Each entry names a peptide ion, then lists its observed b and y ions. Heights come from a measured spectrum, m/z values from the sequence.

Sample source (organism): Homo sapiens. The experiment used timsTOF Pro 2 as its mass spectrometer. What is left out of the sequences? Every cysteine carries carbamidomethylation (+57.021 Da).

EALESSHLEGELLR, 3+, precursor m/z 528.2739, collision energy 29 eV
401.287, 17.5 [y3]
434.214, 100.0 [b8(2+)]
483.772, 81.0 [y8(2+)]
527.288, 82.5 [y9(2+)]
530.330, 74.6 [y4]
570.804, 65.1 [y10(2+)]
587.351, 44.4 [y5]
635.325, 88.9 [y11(2+)]
716.394, 20.6 [y6]
829.478, 15.9 [y7]

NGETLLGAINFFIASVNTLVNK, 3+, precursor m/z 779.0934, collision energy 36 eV
574.356, 100.0 [y5]
628.330, 38.2 [b6]
688.399, 18.2 [y6]
787.467, 40.0 [y7]
874.499, 20.0 [y8]
945.536, 18.2 [y9]
1130.584, 20.0 [b11]
1277.652, 72.7 [b12]

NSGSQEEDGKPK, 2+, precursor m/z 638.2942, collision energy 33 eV
202.082, 44.8 [b2]
244.166, 100.0 [y2]
346.136, 68.7 [b4]
372.261, 35.8 [y3]
429.282, 41.8 [y4]
474.194, 17.9 [b5]
544.309, 35.8 [y5]
603.237, 64.2 [b6]
673.352, 31.3 [y6]
732.279, 17.9 [b7]
802.394, 82.1 [y7]
847.306, 40.3 [b8]
904.328, 16.4 [b9]
930.453, 50.7 [y8]
1017.485, 37.3 [y9]
1074.506, 62.7 [y10]

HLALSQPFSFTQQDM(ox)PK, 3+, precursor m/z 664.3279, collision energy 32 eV
251.150, 33.3 [b2]
322.187, 52.2 [b3]
374.211, 100.0 [b7(2+)]
432.200, 40.6 [y7(2+)]
435.271, 36.2 [b4]
447.745, 78.3 [b8(2+)]
491.261, 72.5 [b9(2+)]
505.734, 49.3 [y8(2+)]
506.228, 14.5 [y4]
522.303, 55.1 [b5]
615.319, 72.5 [b11(2+)]
634.286, 34.8 [y5]
650.362, 63.8 [b6]
671.311, 78.3 [y11(2+)]
679.349, 52.2 [b12(2+)]
762.345, 71.0 [y6]
863.393, 79.7 [y7]
894.483, 34.8 [b8]
1010.461, 30.4 [y8]
1097.493, 52.2 [y9]

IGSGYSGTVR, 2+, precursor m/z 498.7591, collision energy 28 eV
375.235, 31.0 [y3]
432.257, 66.4 [y4]
519.289, 100.0 [y5]
622.283, 10.6 [b7]
682.352, 58.4 [y6]
739.373, 77.0 [y7]
826.405, 59.3 [y8]
883.427, 70.8 [y9]

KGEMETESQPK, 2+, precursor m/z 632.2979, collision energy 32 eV
244.166, 48.8 [y2]
446.207, 55.8 [b4]
459.256, 76.8 [y4]
575.249, 86.0 [b5]
676.297, 60.4 [b6]
689.346, 100.0 [y6]
818.389, 90.7 [y7]
1020.430, 53.5 [b9]

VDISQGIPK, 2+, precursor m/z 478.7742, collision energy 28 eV
215.103, 21.2 [b2]
244.166, 100.0 [y2]
414.271, 78.9 [y4]
629.362, 19.2 [y6]
713.383, 19.2 [b7]
742.446, 80.8 [y7]
857.473, 42.3 [y8]

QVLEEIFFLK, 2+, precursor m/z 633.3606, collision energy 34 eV
407.265, 100.0 [y3]
554.334, 57.1 [y4]
667.418, 57.1 [y5]
796.460, 88.1 [y6]
925.503, 95.2 [y7]
1038.587, 54.8 [y8]

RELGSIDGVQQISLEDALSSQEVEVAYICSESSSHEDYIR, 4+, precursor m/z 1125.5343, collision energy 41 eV
399.235, 12.8 [b3]
528.278, 46.5 [b10(2+)]
592.307, 57.0 [b11(2+)]
648.849, 80.2 [b12(2+)]
692.365, 27.9 [b13(2+)]
735.302, 100.0 [y12(2+)]
771.400, 11.6 [b7]
813.428, 60.4 [b15(2+)]
870.942, 51.2 [b16(2+)]
873.375, 47.7 [y14(2+)]
906.460, 40.7 [b17(2+)]
927.489, 12.8 [b9]
963.002, 64.0 [b18(2+)]
1006.518, 55.8 [b19(2+)]
1022.949, 11.6 [y17(2+)]
1050.034, 75.6 [b20(2+)]
1114.064, 26.7 [b21(2+)]
1137.005, 14.0 [y19(2+)]
1201.034, 30.2 [y20(2+)]
1288.066, 39.5 [y22(2+)]

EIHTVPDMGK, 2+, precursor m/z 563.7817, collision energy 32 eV
243.134, 7.3 [b2]
335.175, 93.9 [y3]
380.193, 54.8 [b3]
450.202, 34.4 [y4]
481.241, 28.3 [b4]
547.254, 100.0 [y5]
580.309, 23.6 [b5]
646.323, 28.6 [y6]
747.371, 47.8 [y7]
792.389, 27.7 [b7]
884.429, 18.7 [y8]
923.429, 3.5 [b8]
980.451, 8.7 [b9]